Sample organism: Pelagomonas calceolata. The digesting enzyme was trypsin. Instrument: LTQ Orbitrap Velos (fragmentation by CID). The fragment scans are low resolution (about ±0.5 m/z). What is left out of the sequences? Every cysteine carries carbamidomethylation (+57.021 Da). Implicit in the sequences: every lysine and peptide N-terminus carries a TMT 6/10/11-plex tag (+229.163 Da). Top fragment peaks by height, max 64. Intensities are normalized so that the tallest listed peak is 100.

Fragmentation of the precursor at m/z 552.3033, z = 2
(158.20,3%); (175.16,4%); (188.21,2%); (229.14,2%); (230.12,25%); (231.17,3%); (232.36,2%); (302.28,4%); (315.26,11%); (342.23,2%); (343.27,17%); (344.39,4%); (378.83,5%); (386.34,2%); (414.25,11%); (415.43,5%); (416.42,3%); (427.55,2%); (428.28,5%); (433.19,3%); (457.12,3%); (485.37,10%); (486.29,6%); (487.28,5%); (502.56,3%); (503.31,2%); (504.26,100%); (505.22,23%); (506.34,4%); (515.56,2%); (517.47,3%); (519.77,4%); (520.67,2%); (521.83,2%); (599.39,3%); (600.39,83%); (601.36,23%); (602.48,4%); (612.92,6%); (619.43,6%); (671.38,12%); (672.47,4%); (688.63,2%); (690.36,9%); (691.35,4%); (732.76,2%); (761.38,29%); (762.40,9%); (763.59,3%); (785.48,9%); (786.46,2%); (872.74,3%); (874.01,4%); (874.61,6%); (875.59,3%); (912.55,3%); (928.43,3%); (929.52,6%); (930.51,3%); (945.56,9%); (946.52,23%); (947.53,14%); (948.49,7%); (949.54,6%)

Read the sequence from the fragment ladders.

Precursor neutral mass is 1102.592 Da (m/z 552.3033, charge state 2+).

Reading the y ions from the C-terminus, with water plus a proton (19.018) as the start:
y1 175.16: +156.14 = R
y? 433.19: +258.03 = a mass that would fit E + E
y? 504.26: +71.07 = A
y? 690.36: +186.10 = perhaps W, or A + D, or E + G, or S + V (order unknown)
y? 761.38: +71.02 = A
From the last y ion to the intact peptide (MH+): 342.22 = L/I with the terminal +229.16

The b series is read from the N-terminus and starts from a proton (1.007):
b1 343.27: +342.26 = L/I with the terminal +229.16
b2 414.25: +70.98 = A
b3 485.37: +71.12 = A
b4 600.39: +115.02 = D
b5 671.38: +70.99 = A
b6 785.48: +114.10 = N
b8 929.52: +144.04 = perhaps G + S (order unknown)
Delta mass, final b ion to full peptide (MH+ minus water): 156.07 = R

Partial sequence: LAADAN{144.04}R. Any L could be I.

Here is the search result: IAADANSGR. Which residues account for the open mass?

144.04: SG, 144.053 by calculation
Peptide mass: 1102.593 Da (calculated).

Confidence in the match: near certain, 99%
Annotated peaks: 158.20 -> y1-17, 175.16 -> y1, 315.26 -> a1, 343.27 -> b1, 386.34 -> a2, 414.25 -> b2, 433.19 -> y4, 485.37 -> b3, 504.26 -> y5, 505.22 -> y5+i, 600.39 -> b4, 601.36 -> b4+i, 671.38 -> b5, 672.47 -> b5+i, 690.36 -> y7, 691.35 -> y7+i, 761.38 -> y8, 762.40 -> y8+i, 785.48 -> b6, 786.46 -> b6+i, 912.55 -> b8-17, 929.52 -> b8, 930.51 -> b8+i